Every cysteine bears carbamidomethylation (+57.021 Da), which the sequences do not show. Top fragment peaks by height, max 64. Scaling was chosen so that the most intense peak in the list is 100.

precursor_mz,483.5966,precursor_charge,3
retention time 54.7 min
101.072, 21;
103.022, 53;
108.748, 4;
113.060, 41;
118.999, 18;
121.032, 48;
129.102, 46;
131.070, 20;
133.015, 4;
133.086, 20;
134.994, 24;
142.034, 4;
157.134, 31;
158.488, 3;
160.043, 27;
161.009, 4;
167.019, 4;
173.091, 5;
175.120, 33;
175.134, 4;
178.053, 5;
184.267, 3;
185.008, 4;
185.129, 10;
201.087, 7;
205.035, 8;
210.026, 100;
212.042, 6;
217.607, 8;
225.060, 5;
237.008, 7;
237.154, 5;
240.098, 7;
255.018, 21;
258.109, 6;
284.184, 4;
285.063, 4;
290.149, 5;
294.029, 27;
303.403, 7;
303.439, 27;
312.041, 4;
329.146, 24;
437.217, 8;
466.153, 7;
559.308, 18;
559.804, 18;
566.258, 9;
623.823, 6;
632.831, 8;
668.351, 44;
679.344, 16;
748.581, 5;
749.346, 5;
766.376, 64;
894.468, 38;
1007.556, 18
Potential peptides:
1. IAEQLKSIEFDR - secure
Modifications: none
Formula: C64H105N17O21
Error: +0.6 ppm
Bond coverage: 10 of 11
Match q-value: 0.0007
Taxon: Drosophila virilis
Neutral mass: 1447.768 Da
Fragment ions:
101.072 → Imm-Q
157.134 → a2+
175.120 → y1+
185.129 → b2+
290.149 → y2+
329.146 → int. AEQ
437.217 → y3+
559.308 → y9-H2O++
559.804 → y9-NH3++
566.258 → y4+
623.823 → y10-H2O++
632.831 → y10++
668.351 → y11++
679.344 → y5+
749.346 → y6-NH3+
766.376 → y6+
894.468 → y7+
1007.556 → y8+

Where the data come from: Taxon: Drosophila virilis. Sample details: treatment: FLAG pull-down of MSL2vir-FLAG; extract: anti-FLAG affinity purification, on-bead tryptic digest. The proteins underwent trypsin digestion. How were the spectra acquired? On Q Exactive HF, using HCD.